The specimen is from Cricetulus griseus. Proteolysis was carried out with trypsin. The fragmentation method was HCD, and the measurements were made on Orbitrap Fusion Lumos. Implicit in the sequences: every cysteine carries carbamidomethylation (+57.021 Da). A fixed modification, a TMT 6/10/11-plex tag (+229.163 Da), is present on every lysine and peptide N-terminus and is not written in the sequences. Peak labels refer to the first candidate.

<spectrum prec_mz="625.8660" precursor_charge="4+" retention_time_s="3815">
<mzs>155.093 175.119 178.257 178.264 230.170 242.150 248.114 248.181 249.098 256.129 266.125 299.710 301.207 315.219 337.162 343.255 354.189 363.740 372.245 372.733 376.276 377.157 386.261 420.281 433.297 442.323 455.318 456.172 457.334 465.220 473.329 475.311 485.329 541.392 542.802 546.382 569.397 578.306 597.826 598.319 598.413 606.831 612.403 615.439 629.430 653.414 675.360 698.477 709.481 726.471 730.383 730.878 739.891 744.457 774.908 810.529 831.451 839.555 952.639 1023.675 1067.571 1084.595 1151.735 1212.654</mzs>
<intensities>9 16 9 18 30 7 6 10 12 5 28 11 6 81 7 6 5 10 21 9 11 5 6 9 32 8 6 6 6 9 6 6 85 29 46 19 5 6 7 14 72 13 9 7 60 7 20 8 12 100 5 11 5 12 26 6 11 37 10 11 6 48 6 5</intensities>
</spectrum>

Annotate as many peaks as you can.
175.119 -> y1 +R, 629.430 -> y3 +PK, 315.219 -> y3^2, 744.457 -> y4 +D, 372.733 -> y4^2, 1084.595 -> y7 +PQD, 542.802 -> y7^2, 1212.654 -> y8 +Q, 606.831 -> y8^2, 675.360 -> y9^2 +H, 774.908 -> y11^2 +AQ, 831.451 -> y12^2 +L, 301.207 -> b1 +A, 372.245 -> b2 +A, 485.329 -> b3 +L, 598.413 -> b4 +L, 726.471 -> b5 +Q, 839.555 -> b6 +L, 952.639 -> b7 +L, 1023.675 -> b8 +A, 1151.735 -> b9 +Q, 612.403 -> y3-17, 1067.571 -> y7-17, 597.826 -> y8-18^2, 598.319 -> y8-17^2, 730.383 -> y10-18^2, 730.878 -> y10-17^2, 457.334 -> a3, 698.477 -> a5, 242.150 -> int(LQ), 266.125 -> int(QH), 337.162 -> int(AQH), 455.318 -> int(PK), 456.172 -> int(PQDD), 465.220 -> int(AQHQ), 230.170 -> intact tag

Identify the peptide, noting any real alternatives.
AALLQLLAQHQPQDDPKR [99%]

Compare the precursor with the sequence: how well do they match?
The calculated value is m/z 625.8655, and the resulting error is +0.9 ppm.

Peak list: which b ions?
b1, b2, b3, b4, b5, b6, b7, b8 and b9.

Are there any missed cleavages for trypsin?
After K17; 1 in total.

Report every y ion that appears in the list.
y1, y3, y4, y7, y8, y9, y11 and y12.